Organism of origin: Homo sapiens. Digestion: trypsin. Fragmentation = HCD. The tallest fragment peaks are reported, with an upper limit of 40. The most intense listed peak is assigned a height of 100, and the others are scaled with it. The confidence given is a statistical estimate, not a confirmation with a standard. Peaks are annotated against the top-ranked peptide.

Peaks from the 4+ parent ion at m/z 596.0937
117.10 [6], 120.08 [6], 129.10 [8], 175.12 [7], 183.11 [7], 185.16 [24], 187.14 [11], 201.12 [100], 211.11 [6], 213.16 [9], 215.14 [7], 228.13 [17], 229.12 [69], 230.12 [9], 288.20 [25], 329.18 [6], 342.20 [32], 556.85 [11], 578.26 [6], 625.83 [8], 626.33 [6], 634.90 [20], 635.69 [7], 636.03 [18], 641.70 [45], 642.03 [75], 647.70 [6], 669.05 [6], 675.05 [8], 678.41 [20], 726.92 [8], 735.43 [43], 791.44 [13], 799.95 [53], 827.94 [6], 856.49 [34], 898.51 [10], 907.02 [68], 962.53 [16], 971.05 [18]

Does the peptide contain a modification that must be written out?
No reportable modification.

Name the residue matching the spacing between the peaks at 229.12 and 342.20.
The residue matching the gap of 113.08 is leucine or isoleucine (L/I), residue mass 113.08.

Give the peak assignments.
- y1, 175.12
- internal LV-28, 185.16
- internal TL-28, 187.14
- a2, 201.12
- b2-18, 211.11
- internal LV, 213.16
- internal TL, 215.14
- internal VQ, 228.13
- b2, 229.12
- y2, 288.20
- internal VQT, 329.18
- b3, 342.20
- y9^2, 556.85
- y11^2, 634.90
- y17^3, 647.70
- y12^2, 678.41
- y13-17^2, 726.92
- y13^2, 735.43
- y14-17^2, 791.44
- y14^2, 799.95
- y15^2, 856.49
- y16-17^2, 898.51
- y16^2, 907.02
- y17-17^2, 962.53
- y17^2, 971.05

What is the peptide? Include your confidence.
DLLVQTLENSGVLNRIKAELR
Estimated confidence: confident